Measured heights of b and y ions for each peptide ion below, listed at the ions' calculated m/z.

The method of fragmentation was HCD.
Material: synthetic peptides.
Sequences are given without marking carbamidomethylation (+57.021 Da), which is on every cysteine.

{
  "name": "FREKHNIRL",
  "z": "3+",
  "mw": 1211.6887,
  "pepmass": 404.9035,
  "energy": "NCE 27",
  "ions": [[132.102, 3, "y1"], [281.161, 5, "b4++"], [288.203, 11, "y2"], [304.177, 8, "b2"], [326.698, 62, "y5++"], [349.690, 13, "b5++"], [390.746, 8, "y6++"], [401.287, 32, "y3"], [406.712, 9, "b6++"], [433.219, 15, "b3"], [455.267, 2, "y7++"], [463.254, 2, "b7++"], [515.330, 100, "y4"], [533.317, 4, "y8++"], [561.314, 54, "b4"], [652.389, 16, "y5"]]
}

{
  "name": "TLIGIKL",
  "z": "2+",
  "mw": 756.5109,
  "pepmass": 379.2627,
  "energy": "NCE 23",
  "ions": [[132.102, 3, "y1"], [215.139, 59, "b2"], [260.197, 42, "y2"], [272.197, 5, "y5++"], [313.715, 1, "b6++"], [328.223, 2, "b3"], [328.739, 1, "y6++"], [373.281, 6, "y3"], [385.245, 2, "b4"], [430.302, 44, "y4"], [498.329, 1, "b5"], [543.386, 100, "y5"], [626.424, 1, "b6"], [656.471, 5, "y6"]]
}

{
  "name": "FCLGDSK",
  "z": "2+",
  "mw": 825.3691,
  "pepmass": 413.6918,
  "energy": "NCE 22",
  "ions": [[147.113, 38, "y1"], [234.145, 51, "y2"], [308.106, 71, "b2"], [340.158, 10, "y6++"], [349.172, 4, "y3"], [406.193, 30, "y4"], [421.190, 10, "b3"], [519.277, 100, "y5"], [593.239, 18, "b5"], [679.308, 46, "y6"]]
}

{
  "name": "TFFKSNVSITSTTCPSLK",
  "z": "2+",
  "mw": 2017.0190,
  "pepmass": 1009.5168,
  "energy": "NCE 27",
  "ions": [[249.123, 37, "b2"], [396.192, 30, "b3"], [444.282, 54, "y4"], [611.319, 34, "b5"], [811.925, 38, "y15++"], [824.430, 51, "b7"], [885.459, 100, "y16++"], [893.440, 60, "y8"], [994.487, 84, "y9"], [1107.571, 33, "y10"], [1194.604, 83, "y11"], [1407.715, 51, "y13"], [1494.747, 90, "y14"]]
}

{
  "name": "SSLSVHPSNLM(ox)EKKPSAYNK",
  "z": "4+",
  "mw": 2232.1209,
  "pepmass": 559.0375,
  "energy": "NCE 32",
  "ions": [[147.113, 15, "y1"], [175.071, 45, "b2"], [261.156, 14, "y2"], [288.155, 5, "b3"], [306.161, 9, "b6++"], [340.174, 4, "y6++"], [375.187, 2, "b4"], [404.222, 3, "y7++"], [424.219, 4, "y3"], [468.269, 7, "y8++"], [495.256, 4, "y4"], [509.261, 2, "y13+++"], [541.612, 16, "y14+++"], [582.288, 5, "y5"], [587.298, 43, "y15+++"], [606.308, 5, "y10++"], [620.321, 7, "y16+++"], [649.332, 60, "y17+++"], [679.341, 40, "y6"], [687.026, 69, "y18+++"], [716.037, 27, "y19+++"], [719.872, 3, "y12++"], [763.388, 8, "y13++"], [807.436, 9, "y7"], [811.914, 100, "y14++"], [880.443, 15, "y15++"], [973.494, 3, "y17++"], [1064.573, 2, "y9"]]
}

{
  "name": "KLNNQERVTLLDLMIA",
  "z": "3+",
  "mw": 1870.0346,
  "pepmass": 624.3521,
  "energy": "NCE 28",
  "ions": [[203.139, 20, "y2"], [242.186, 1, "b2"], [334.180, 1, "y3"], [542.299, 1, "b9++"], [598.841, 3, "b10++"], [655.383, 5, "b11++"], [712.896, 51, "b12++"], [769.438, 97, "b13++"], [788.459, 2, "y7"], [834.959, 100, "b14++"], [883.474, 1, "b7"], [891.501, 3, "b15++"], [982.543, 1, "b8"]]
}

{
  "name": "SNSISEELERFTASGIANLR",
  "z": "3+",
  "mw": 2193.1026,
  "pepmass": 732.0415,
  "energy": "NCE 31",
  "ions": [[175.119, 7, "y1"], [202.082, 24, "b2"], [289.114, 15, "b3"], [402.198, 1, "b4"], [473.283, 5, "y4"], [573.275, 2, "b10++"], [603.341, 6, "y11++"], [643.389, 10, "y6"], [667.862, 6, "y12++"], [724.404, 11, "y13++"], [730.421, 11, "y7"], [788.926, 16, "y14++"], [801.458, 9, "y8"], [853.447, 18, "y15++"], [896.963, 100, "y16++"], [902.505, 5, "y9"], [953.505, 21, "y17++"], [997.021, 32, "y18++"], [1049.574, 2, "y10"], [1145.543, 2, "b10"]]
}

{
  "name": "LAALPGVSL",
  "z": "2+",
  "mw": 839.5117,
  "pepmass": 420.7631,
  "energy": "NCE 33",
  "ions": [[132.102, 75, "y1"], [185.128, 57, "b2"], [219.134, 100, "y2"], [256.166, 85, "b3"], [369.250, 11, "b4"], [472.277, 26, "y5"], [523.324, 12, "b6"]]
}

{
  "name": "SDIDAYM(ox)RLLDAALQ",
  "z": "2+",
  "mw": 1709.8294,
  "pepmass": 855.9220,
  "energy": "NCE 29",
  "ions": [[147.076, 100, "y1"], [203.066, 6, "b2"], [260.160, 83, "y2"], [316.150, 6, "b3"], [331.198, 11, "y3"], [402.235, 5, "y4"], [431.177, 10, "b4"], [484.711, 5, "b8++"], [502.214, 9, "b5"], [517.262, 4, "y5"], [541.253, 12, "b9++"], [597.795, 10, "b10++"], [630.346, 2, "y6"], [655.308, 58, "b11++"], [665.278, 2, "b6"], [690.827, 36, "b12++"], [726.345, 13, "b13++"], [782.887, 1, "b14++"], [812.313, 1, "b7"], [899.531, 5, "y8"], [968.414, 6, "b8"], [1046.566, 5, "y9"], [1081.498, 13, "b9"], [1194.582, 25, "b10"], [1209.630, 8, "y10"], [1280.667, 5, "y11"], [1309.609, 24, "b11"], [1380.646, 23, "b12"], [1395.694, 6, "y12"], [1451.683, 64, "b13"], [1564.768, 29, "b14"]]
}

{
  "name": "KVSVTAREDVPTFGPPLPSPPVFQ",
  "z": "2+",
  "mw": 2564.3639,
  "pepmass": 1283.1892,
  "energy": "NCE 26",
  "ions": [[147.076, 1, "y1"], [228.171, 1, "b2"], [294.145, 1, "y2"], [315.203, 1, "b3"], [414.271, 1, "b4"], [490.266, 2, "y4"], [515.319, 1, "b5"], [586.356, 1, "b6"], [587.319, 69, "y5"], [674.351, 2, "y6"], [742.457, 2, "b7"], [744.396, 1, "b14++"], [771.404, 33, "y7"], [792.923, 1, "b15++"], [841.449, 1, "b16++"], [871.500, 2, "b8"], [884.488, 1, "y8"], [897.991, 6, "b17++"], [946.517, 1, "b18++"], [981.540, 3, "y9"], [986.527, 14, "b9"], [990.033, 5, "b19++"], [1038.560, 2, "b20++"], [1078.593, 17, "y10"], [1085.595, 40, "b10"], [1087.086, 2, "b21++"], [1135.615, 19, "y11"], [1136.620, 20, "b22++"], [1169.608, 1, "y22++"], [1182.648, 1, "b11"], [1210.155, 15, "b23++"], [1219.142, 1, "y23++"], [1283.695, 100, "b12"], [1383.731, 1, "y13"], [1430.764, 6, "b13"], [1480.783, 6, "y14"], [1487.785, 3, "b14"], [1579.852, 1, "y15"], [1794.975, 1, "b17"]]
}

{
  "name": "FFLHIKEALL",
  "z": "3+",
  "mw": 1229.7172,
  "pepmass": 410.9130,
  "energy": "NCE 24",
  "ions": [[132.102, 100, "y1"], [245.186, 7, "y2"], [273.147, 5, "b4++"], [295.144, 21, "b2"], [408.228, 4, "b3"], [412.255, 35, "y7++"], [458.258, 6, "b7++"], [468.797, 50, "y8++"], [493.777, 28, "b8++"], [542.332, 89, "y9++"], [545.287, 11, "b4"], [550.319, 61, "b9++"], [573.361, 9, "y5"], [658.371, 13, "b5"], [686.445, 16, "y6"], [823.504, 9, "y7"], [915.509, 5, "b7"], [986.546, 16, "b8"]]
}

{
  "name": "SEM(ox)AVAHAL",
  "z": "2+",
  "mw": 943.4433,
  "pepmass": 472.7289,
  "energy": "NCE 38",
  "ions": [[132.102, 27, "y1"], [203.139, 19, "y2"], [217.082, 80, "b2"], [340.198, 100, "y3"], [364.117, 28, "b3"], [411.235, 59, "y4"], [435.154, 6, "b4"], [510.303, 27, "y5"], [581.341, 39, "y6"], [728.376, 16, "y7"]]
}